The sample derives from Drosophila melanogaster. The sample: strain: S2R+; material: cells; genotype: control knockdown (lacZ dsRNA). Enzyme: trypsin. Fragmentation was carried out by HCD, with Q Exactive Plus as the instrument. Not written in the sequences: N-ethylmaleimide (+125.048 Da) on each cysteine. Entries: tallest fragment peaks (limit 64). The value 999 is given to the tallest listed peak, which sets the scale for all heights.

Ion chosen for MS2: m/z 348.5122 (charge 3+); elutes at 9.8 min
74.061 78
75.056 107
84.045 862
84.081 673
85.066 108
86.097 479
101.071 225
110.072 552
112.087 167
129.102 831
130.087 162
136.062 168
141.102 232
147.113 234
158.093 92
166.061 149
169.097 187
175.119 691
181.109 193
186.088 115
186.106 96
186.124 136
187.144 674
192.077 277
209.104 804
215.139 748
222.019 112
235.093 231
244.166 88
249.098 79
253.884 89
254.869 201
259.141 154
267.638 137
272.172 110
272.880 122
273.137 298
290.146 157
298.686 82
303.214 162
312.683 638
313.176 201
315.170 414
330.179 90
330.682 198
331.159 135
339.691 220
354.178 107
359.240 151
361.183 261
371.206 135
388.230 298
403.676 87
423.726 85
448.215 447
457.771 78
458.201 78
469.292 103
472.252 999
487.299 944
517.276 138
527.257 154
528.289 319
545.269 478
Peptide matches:
1. GKGQQPSADR	0.99
Modified residues: none | Monoisotopic mass: 1042.5156 Da | Precursor error: -0.8 ppm | Explained intensity: 29% | Bonds covered: 7 of 9 | Source protein: Lethal(2) giant larvae protein (l(2)gl, P08111) | Species: Drosophila melanogaster | Precursor neutral mass: 1042.515 Da
Peak identities: y1 at 175.119, y2 at 290.146, y3 at 361.183, y4 at 448.215, y5 at 545.269, y5^2+ at 273.137, b2 at 186.124, b4 at 371.206, b4^2+ at 186.106, y1-17 at 158.093, y5-18 at 527.257, b2-17 at 169.097, b4-17 at 354.178, immonium Q-17 at 84.045, immonium K-17 at 84.081, immonium Q at 101.071, immonium R-17 at 112.087